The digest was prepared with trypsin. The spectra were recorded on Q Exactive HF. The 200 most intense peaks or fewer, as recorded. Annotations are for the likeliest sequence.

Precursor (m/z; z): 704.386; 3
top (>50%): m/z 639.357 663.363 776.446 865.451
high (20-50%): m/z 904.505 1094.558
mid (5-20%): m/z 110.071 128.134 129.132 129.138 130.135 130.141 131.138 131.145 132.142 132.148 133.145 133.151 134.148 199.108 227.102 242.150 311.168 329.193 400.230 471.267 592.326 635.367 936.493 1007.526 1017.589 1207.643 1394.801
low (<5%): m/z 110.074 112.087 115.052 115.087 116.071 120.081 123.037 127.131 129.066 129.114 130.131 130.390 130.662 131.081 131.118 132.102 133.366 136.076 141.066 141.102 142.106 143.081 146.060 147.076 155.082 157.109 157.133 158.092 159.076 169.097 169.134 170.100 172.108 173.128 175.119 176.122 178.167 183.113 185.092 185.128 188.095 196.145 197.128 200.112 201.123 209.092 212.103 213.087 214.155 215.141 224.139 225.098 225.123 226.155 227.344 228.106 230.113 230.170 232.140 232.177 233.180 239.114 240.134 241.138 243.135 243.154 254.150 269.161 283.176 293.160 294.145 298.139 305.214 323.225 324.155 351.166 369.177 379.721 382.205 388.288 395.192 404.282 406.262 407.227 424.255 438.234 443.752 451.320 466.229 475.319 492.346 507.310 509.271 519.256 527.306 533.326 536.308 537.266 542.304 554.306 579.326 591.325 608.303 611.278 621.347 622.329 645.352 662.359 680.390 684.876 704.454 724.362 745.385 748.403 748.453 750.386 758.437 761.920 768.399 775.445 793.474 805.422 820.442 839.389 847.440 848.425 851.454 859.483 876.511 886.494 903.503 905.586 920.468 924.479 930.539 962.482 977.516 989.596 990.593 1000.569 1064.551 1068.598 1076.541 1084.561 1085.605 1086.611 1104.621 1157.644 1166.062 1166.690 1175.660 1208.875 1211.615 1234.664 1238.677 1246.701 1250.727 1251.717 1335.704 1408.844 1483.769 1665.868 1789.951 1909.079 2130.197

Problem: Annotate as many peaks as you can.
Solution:
mz,ion
112.087,imm(R-NH3)
115.087,internal-AA-CO
127.131,tag reporter
128.134,tag reporter
129.066,internal-GA
129.114,imm(R)
129.132,tag reporter
129.138,tag reporter
130.131,tag reporter
130.135,tag reporter
130.141,tag reporter
131.081,internal-SA-CO
131.138,tag reporter
131.145,tag reporter
132.142,tag reporter
132.148,tag reporter
133.145,tag reporter
133.151,tag reporter
134.148,tag reporter
141.066,internal-SA-H2O
141.102,internal-AP-CO
142.106,internal-AP-CO iso1
143.081,internal-AA
155.082,internal-PG
157.109,y1-H2O+
157.133,internal-AL-CO
158.092,y1-NH3+
159.076,internal-SA
169.097,internal-AP
170.100,internal-AP iso1
173.128,internal-IS-CO
175.119,y1+
176.122,y1+ iso1
183.113,internal-IS-H2O
185.128,internal-AL
199.108,internal-PE-CO
200.112,internal-PE-CO iso1
201.123,internal-IS
209.092,internal-PE-H2O
212.103,internal-SAA-H2O
214.155,internal-LQ-CO
227.102,internal-PE
228.106,internal-PE iso1
230.113,internal-SAA
232.140,y2+
240.134,internal-AAP
241.138,internal-AAP iso1
242.150,internal-LQ
243.154,internal-LQ iso1
298.139,internal-APE
305.214,whole tag
324.155,internal-PEP
329.193,y3+
369.177,internal-AAPE
395.192,internal-APEP
400.230,y4+
406.262,b1+
466.229,internal-PEPAA
471.267,y5+
507.310,a2+
537.266,internal-PEPAAA
542.304,y6+
592.326,b3+
622.329,y7-NH3+
635.367,a4+
639.357,y7+
645.352,b4-H2O+
663.363,b4+
748.453,a5+
750.386,y8-H2O+
758.437,b5-H2O+
768.399,y8+
776.446,b5+
847.440,y9-H2O+
848.425,y9-NH3+
865.451,y9+
876.511,a6+
886.494,b6-H2O+
904.505,b6+
936.493,y10+
989.596,a7+
1000.569,b7-NH3+
1007.526,y11+
1017.589,b7+
1076.541,y12-H2O+
1094.558,y12+
1104.621,b8+
1157.644,b9-H2O+
1175.660,b9+
1207.643,y13+
1246.701,b10+
1335.704,y14+

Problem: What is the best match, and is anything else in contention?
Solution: [TMTpro]-TEGALQISAAPEPAAAPGR
Certainty: 99%

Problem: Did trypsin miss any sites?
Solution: No missed cleavages.

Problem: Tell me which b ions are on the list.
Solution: b1, b3, b4, b5, b6, b7, b8, b9 and b10.

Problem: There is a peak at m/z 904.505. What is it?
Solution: m/z 904.505 is due to b6+, that is, the first 6 residues (TEGALQ), charge 1+.

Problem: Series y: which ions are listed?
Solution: y1, y2, y3, y4, y5, y6, y7, y8, y9, y10, y11, y12, y13 and y14.